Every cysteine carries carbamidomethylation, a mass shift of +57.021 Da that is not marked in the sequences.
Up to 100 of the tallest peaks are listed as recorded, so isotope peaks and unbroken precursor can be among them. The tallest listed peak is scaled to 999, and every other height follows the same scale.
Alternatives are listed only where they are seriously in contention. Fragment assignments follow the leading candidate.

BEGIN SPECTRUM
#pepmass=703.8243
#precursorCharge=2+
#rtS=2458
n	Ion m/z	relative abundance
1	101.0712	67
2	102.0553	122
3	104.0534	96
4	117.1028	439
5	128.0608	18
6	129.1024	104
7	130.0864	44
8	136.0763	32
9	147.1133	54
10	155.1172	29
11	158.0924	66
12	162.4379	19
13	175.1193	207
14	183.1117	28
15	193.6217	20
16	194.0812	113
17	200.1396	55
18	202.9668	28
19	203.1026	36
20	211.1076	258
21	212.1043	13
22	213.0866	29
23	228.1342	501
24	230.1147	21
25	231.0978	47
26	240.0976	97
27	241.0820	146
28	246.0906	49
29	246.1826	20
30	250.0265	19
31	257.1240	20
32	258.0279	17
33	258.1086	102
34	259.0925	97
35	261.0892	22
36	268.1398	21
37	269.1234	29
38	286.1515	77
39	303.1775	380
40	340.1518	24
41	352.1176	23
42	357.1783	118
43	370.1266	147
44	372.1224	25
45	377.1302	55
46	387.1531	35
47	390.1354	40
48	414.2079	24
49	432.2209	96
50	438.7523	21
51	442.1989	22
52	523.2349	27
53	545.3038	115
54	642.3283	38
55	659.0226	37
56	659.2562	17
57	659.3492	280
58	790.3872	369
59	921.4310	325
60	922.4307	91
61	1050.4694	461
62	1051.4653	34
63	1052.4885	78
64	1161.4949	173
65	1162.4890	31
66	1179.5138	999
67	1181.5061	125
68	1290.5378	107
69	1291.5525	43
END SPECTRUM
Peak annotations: y1 +R 175.1193, y2 +Q 303.1775, y3 +E 432.2209, y4 +L 545.3038, y5 +N 659.3492, y6 +M 790.3872, y7 +M 921.4310, y8 +E 1050.4694, y9 +E 1179.5138, b2 +VQ 228.1342, b3 +E 357.1783, y1-NH3 158.0924, y2-NH3 286.1515, y3-H2O 414.2079, y9-H2O 1161.4949, y10-NH3 1290.5378, b2-NH3 211.1076, b3-NH3 340.1518, a2 200.1396, int QE-CO 230.1147, int EE-CO 231.0978, int QE-H2O 240.0976, int EE-H2O 241.0820, int MN 246.0906, int QE 258.1086, int EE 259.0925, int EM 261.0892, int EEM-H2O 372.1224, int MMN 377.1302, int QEE 387.1531, int EEM 390.1354, immonium Q 101.0712, immonium E 102.0553, immonium M 104.0534, y7 M+1 922.4307, y8 M+1 1051.4653, y9-H2O M+1 1162.4890, y10-NH3 M+1 1291.5525
Possible sequences:
1. VQEEMMNLEQR | 0.99
Modifications: none; Formula: C56H95N17O21S2; Calculated mass: 1405.6330 Da; Precursor error: +0.8 ppm; Matched intensity: 78%; Observed mass: 1405.634 Da; Order not shown by the fragments: V1-Q2

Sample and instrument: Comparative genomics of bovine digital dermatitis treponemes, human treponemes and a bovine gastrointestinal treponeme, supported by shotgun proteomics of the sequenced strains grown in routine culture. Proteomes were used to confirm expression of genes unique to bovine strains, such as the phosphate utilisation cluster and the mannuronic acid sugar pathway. Sample details: material: cell pellet. The enzyme used for digestion was trypsin. Which instrument? Q Exactive.